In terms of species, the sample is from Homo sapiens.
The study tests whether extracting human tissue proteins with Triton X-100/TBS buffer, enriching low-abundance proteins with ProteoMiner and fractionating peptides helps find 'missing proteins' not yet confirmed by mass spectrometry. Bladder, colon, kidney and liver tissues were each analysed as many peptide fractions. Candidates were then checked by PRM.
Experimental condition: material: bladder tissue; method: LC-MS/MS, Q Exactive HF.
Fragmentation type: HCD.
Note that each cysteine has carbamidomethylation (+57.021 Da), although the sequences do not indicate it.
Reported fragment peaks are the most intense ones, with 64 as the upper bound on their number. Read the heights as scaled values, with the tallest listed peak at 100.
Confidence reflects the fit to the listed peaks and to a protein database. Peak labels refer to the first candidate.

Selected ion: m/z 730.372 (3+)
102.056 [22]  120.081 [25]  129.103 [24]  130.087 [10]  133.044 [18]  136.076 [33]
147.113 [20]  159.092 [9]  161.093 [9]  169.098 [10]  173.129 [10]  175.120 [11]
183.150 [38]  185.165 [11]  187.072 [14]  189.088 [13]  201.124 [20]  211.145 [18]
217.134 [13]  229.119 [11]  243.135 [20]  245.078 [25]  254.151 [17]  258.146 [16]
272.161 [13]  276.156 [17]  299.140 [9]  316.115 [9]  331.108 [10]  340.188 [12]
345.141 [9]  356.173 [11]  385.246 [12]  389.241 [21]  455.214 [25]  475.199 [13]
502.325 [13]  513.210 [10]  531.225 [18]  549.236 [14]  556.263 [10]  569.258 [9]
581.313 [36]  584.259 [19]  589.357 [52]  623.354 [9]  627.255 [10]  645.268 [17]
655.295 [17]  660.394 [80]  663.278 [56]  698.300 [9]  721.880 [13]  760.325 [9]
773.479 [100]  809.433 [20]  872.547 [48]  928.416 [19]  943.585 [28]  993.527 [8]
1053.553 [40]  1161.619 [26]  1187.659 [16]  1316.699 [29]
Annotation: 147.11 y1 +K, 276.16 y2 +E, 389.24 y3 +L, 502.33 y4 +L, 589.36 y5 +S, 660.39 y6 +A, 773.48 y7 +I, 872.55 y8 +V, 943.59 y9 +A, 1187.66 y11 +DE, 1316.70 y12 +E, 189.09 b2 +ST, 549.24 b5 +CSL, 663.28 b6 +N, 760.33 b7 +P, 129.10 y1-H2O, 130.09 y1-NH3, 258.15 y2-H2O, 331.11 b3-H2O, 531.23 b5-H2O, 645.27 b6-H2O, 161.09 a2, 173.13 internal-SL-CO, 183.15 internal-PI-CO, 201.12 internal-SL, 211.15 internal-PI, 243.14 internal-IE, 245.08 internal-ED, 254.15 internal-IAS-H2O, 272.16 internal-IAS, 316.12 internal-DEA, 340.19 internal-PIE, 385.25 internal-IASL, 455.21 internal-PIED, 475.20 internal-CSLN, 584.26 internal-PIEDE, 655.30 internal-PIEDEA, 102.06 imm. E, 133.04 imm. C(cam)
Ranked matches:
#1 STCSLNPIEDEAVIASLLEK: 99%
Mods: only the fixed ones | Elemental formula: C93H157N23O35S | Monoisotopic mass: 2188.0933 Da | Share of listed intensity explained: 71% | Precursor neutral mass: 2188.094 Da | Residues the ladder does not order: S1-T2, C3-L5, D10-E11